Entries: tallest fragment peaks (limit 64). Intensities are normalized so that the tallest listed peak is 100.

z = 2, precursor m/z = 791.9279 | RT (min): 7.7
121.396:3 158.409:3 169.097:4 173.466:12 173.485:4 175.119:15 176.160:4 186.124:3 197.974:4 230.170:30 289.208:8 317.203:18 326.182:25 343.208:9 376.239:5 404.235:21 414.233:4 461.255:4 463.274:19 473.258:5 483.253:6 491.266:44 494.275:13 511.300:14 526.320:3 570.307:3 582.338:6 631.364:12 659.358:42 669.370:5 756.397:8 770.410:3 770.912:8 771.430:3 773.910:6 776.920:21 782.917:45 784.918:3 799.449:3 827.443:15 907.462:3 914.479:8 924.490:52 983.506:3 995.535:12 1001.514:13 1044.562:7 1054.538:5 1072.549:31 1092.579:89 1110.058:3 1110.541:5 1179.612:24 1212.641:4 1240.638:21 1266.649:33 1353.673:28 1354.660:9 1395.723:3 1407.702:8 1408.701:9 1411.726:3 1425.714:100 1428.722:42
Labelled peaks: 175.12 (y1 +R), 343.21 (y3 +PA), 511.30 (y5 +PA), 582.34 (y6 +A), 669.37 (y7 +S), 924.49 (y10 +PAS), 995.54 (y11 +A), 1092.58 (y12 +P), 1179.61 (y13 +S), 1266.65 (y14 +S), 317.20 (b1 +[TMT6plex]-S), 404.24 (b2 +S), 491.27 (b3 +S), 659.36 (b5 +PA), 827.44 (b7 +PA), 914.48 (b8 +S), 1001.51 (b9 +S), 1072.55 (b10 +A), 1240.64 (b12 +PA), 326.18 (y3-17), 494.28 (y5-17), 907.46 (y10-17), 473.26 (b3-18), 570.31 (b4-18), 983.51 (b9-18), 1054.54 (b10-18), 289.21 (a1), 376.24 (a2), 463.27 (a3), 631.36 (a5), 799.45 (a7), 1212.64 (a12), 782.92 (precursor-18^2+), 169.10 (internal-PA), 230.17 (cleaved tag)
Candidate: [TMT6plex]-SSSPAPASSAPAPAR
Match probability: 90%
Modified residues: a TMT 6/10/11-plex tag on the N-terminus | Monoisotopic mass: 1581.8314 Da | Explained intensity: 67% | Backbone bonds with an ion: 11 of 14 | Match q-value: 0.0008 | Residues whose order the peaks leave open: P6-A7, P11-A12, P13-A14

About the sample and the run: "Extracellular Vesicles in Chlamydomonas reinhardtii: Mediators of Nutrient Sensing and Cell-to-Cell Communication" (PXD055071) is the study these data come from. The analysed material came from Chlamydomonas reinhardtii. The study examines extracellular vesicles released by the green microalga Chlamydomonas reinhardtii at different growth stages and under nitrogen depletion. EV proteomes were compared across logarithmic growth, nitrogen depletion and plateau (stationary) stage cultures, each in triplicate. Sample conditions: material: extracellular vesicles from culture medium. Peptides were generated by digestion with trypsin. Run on Orbitrap Fusion, fragmented with HCD.